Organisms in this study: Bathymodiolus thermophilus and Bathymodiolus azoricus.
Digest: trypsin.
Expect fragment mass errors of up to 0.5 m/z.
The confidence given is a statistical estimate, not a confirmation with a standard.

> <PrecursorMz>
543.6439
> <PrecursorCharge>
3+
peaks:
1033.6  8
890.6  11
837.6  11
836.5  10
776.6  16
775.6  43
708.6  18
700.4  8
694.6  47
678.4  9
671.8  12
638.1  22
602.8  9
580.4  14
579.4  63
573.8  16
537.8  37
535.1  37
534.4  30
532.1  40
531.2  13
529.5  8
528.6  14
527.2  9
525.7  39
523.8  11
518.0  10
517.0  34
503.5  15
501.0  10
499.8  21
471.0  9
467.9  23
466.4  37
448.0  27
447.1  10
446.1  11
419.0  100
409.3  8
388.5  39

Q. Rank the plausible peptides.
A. QLIAQGKDPVIYQR - near certain, 99%

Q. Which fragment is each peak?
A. 419.0 (b8-H2O++), 579.4 (y4), 694.6 (y12++), 775.6 (y6), 525.7 (b10++), 388.5 (y6++), 537.8 (parent-H2O+++), 466.4 (y3), 517.0 (b10-H2O++), 638.1 (y11++), 776.6 (y6 M+1), 580.4 (y4 M+1), 446.1 (y7++), 890.6 (y7), 836.5 (b8-H2O), 602.8 (y10++), 678.4 (y5), 409.3 (b4-NH3)

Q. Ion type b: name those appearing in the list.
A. b10.

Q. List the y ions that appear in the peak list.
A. y3, y4, y5, y6, y7, y10, y11 and y12.